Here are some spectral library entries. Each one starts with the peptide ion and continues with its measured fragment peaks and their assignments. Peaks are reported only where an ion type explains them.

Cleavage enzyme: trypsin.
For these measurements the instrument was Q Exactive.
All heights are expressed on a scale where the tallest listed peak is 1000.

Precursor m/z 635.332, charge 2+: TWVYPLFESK
(120.081 135) = Imm-F,(129.103 103) = y1-H2O,(136.076 156) = Imm-Y,(147.113 74) = y1,(159.092 149) = Imm-W,(216.135 43) = y2-H2O,(234.146 252) = y2,(260.140 1000) = a2,(288.135 961) = b2,(345.178 153) = y3-H2O,
(358.213 209) = internal-PLF,(363.189 92) = y3,(364.152 47) = internal-FES,(387.202 62) = b3,(487.257 262) = internal-PLFE,(510.257 294) = y4,(574.287 58) = internal-PLFES,(623.339 67) = y5,(720.394 579) = y6,(883.456 210) = y7,
(982.516 75) = y8
Assignment confidence: 99%

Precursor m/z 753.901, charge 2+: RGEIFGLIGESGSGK
(102.055 61) = Imm-E,(120.081 182) = Imm-F,(129.103 351) = y1-H2O,(130.086 163) = y1-NH3,(147.113 159) = y1,(171.113 28) = internal-GL,(186.124 51) = y2-H2O,(187.071 53) = internal-GE,(187.108 24) = y2-NH3,(204.134 297) = y2,
(291.166 171) = y3,(343.171 35) = b3,(348.187 102) = y4,(435.219 209) = y5,(603.328 37) = b5,(621.283 196) = y7,(660.348 141) = b6,(734.362 48) = y8,(744.883 36) = p-H2O^2,(773.430 202) = b7,
(858.514 163) = a8,(886.504 185) = b8,(943.525 58) = b9,(1072.570 184) = b10,(1216.635 55) = b12,(1275.645 43) = y13-H2O,(1303.648 57) = b13,(1506.796 1000) = p
Assignment confidence: 99%

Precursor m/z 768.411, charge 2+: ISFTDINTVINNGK
(120.081 1000) = Imm-F,(129.102 72) = y1-H2O,(130.086 32) = y1-NH3,(147.113 129) = y1,(173.129 88) = a2,(183.113 167) = b2-H2O,(201.124 332) = b2,(204.134 75) = y2,(207.113 133) = internal-SF-CO,(213.161 40) = internal-VI,
(228.133 45) = internal-IN,(229.120 47) = internal-DI,(231.114 37) = internal-FT-H2O,(235.108 80) = internal-SF,(249.125 39) = internal-FT,(318.177 57) = y3,(336.157 45) = internal-SFT,(364.154 60) = internal-FTD,(415.196 77) = y4-NH3,(432.221 192) = y4,
(545.311 60) = y5,(859.461 88) = y8
Assignment confidence: 99%

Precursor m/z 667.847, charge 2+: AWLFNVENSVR
(120.081 1000) = Imm-F,(159.091 28) = Imm-W,(175.119 62) = y1,(230.129 104) = a2,(258.124 306) = b2,(375.203 46) = internal-LFN,(604.301 73) = y5,(703.369 27) = y6,(817.413 164) = y7,(964.485 237) = y8,
(1077.574 119) = y9
Assignment confidence: 99%